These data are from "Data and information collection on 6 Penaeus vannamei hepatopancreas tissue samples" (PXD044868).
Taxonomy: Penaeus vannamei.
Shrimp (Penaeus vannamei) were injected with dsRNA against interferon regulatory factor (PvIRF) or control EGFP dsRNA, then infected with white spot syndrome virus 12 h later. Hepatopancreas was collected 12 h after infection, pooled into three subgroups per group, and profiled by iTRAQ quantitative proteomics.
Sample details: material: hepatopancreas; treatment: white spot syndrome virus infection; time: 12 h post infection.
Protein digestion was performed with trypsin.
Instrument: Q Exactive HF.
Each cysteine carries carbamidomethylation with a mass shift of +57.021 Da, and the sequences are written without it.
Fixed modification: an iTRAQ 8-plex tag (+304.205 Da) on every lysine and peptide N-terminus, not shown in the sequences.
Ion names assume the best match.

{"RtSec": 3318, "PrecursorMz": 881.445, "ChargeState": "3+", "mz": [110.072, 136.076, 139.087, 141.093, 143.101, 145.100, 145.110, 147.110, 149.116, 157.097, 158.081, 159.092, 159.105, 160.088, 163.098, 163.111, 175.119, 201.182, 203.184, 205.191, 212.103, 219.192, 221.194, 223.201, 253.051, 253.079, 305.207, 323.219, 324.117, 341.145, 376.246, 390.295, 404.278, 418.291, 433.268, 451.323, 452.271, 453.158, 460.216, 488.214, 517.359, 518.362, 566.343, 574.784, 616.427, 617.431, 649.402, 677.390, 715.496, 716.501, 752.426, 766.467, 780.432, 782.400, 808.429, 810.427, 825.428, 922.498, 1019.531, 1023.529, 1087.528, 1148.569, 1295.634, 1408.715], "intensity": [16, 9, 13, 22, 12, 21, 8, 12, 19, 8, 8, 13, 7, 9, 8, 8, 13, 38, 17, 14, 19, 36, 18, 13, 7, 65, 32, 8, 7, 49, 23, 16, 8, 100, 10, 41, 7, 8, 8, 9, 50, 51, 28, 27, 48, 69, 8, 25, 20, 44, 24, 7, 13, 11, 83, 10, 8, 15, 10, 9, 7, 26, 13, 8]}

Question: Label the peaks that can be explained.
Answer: imm. W 159.092; PNE internal 341.145; b1 376.246; b2 433.268; y1 451.323; PNEF internal 488.214; y2 566.343; b4 677.390; y3 752.426; a5 780.432; b5 808.429; b7 1019.531; y6 1087.528; b8 1148.569; b9 1295.634; b10 1408.715

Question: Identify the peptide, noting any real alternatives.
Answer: AGPFMPNEFLFTSM[Oxidation]WDK 0.99